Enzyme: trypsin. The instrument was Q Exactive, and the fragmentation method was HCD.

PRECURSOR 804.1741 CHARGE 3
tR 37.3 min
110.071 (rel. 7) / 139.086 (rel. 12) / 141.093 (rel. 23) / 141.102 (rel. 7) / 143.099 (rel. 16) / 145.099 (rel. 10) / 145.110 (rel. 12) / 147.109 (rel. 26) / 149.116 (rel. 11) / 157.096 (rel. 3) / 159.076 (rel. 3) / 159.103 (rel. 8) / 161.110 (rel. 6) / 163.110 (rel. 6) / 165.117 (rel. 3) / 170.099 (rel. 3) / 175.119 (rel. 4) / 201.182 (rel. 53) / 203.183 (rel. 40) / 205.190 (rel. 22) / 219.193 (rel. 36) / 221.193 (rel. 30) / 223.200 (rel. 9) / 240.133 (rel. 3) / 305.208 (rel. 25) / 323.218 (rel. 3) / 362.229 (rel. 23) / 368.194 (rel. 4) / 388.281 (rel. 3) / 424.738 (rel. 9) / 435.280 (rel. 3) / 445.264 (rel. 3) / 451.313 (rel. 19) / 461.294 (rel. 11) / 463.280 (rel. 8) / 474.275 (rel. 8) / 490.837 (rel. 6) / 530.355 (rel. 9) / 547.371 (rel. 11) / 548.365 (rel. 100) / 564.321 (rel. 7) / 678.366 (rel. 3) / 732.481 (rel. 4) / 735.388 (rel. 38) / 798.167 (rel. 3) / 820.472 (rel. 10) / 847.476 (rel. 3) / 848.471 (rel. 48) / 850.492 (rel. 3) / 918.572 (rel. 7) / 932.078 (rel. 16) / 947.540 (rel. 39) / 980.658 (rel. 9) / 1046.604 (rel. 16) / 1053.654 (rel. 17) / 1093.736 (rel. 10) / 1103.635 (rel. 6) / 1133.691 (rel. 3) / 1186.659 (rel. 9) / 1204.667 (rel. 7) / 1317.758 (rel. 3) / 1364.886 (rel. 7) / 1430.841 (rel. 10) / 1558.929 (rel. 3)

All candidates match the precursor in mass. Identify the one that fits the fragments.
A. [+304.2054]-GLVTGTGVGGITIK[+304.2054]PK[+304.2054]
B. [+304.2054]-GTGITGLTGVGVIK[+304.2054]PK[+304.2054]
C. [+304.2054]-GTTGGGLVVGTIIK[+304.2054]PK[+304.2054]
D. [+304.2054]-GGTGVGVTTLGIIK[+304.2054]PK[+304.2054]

Option C, [+304.2054]-GTTGGGLVVGTIIK[+304.2054]PK[+304.2054].

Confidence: 99%
Fragment assignments: {"y2": 548.365, "b7": 848.471, "b8": 947.540, "b6": 735.388, "tag ion": 305.208, "b1": 362.229, "y1": 451.313, "b14++": 932.078, "b9": 1046.604, "y4++": 547.371, "y4": 1093.736, "a7": 820.472, "b13": 1430.841, "b11-H2O": 1186.659, "y3": 980.658, "y2-H2O": 530.355, "b2": 463.280, "b3": 564.321, "y7": 1364.886, "b11": 1204.667, "b10": 1103.635, "y3++": 490.837, "y8++": 732.481, "int. VG": 157.096, "precursor-H2O+++": 798.167, "b12": 1317.758, "b5": 678.366, "b2-H2O": 445.264, "a2": 435.280, "int. TG": 159.076}